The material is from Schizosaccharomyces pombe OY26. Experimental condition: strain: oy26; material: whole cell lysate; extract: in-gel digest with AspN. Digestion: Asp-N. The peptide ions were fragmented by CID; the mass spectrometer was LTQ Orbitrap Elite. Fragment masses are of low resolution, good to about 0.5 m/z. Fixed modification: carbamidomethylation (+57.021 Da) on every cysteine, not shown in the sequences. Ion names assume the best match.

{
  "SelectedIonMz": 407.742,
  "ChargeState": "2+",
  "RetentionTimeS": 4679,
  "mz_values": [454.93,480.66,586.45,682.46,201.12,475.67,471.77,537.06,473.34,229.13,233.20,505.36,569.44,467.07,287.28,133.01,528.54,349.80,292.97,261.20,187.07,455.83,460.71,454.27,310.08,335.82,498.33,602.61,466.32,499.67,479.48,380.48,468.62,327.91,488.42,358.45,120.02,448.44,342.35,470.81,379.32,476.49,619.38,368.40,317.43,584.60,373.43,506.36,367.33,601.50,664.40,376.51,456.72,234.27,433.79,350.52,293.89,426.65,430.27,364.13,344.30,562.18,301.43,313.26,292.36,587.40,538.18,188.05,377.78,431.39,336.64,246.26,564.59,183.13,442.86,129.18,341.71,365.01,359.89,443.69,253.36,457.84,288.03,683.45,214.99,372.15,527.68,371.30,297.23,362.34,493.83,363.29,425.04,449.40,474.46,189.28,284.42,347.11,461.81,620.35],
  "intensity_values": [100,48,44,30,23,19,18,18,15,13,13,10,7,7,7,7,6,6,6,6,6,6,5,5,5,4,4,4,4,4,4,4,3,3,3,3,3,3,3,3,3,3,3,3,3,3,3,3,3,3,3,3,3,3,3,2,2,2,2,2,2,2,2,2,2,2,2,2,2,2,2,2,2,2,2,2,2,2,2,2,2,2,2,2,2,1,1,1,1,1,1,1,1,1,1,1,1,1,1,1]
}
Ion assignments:
y(1) +N 133.01
y(4) +RAL 473.34
y(5) +L 586.45
b(2) +DL 229.13
b(4) +LR 498.33
b(6) +AL 682.46
a(2) 201.12
y(4) M+1 474.46
y(5) M+1 587.40
b(6) M+1 683.45
Suggested sequence: DLLRALN
Confidence: 0.90
Close rivals: DILRALN 0.05
Leucine and isoleucine cannot be told apart here.
PTMs: none
Explained intensity: 23%
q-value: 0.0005
Precursor neutral mass: 813.469 Da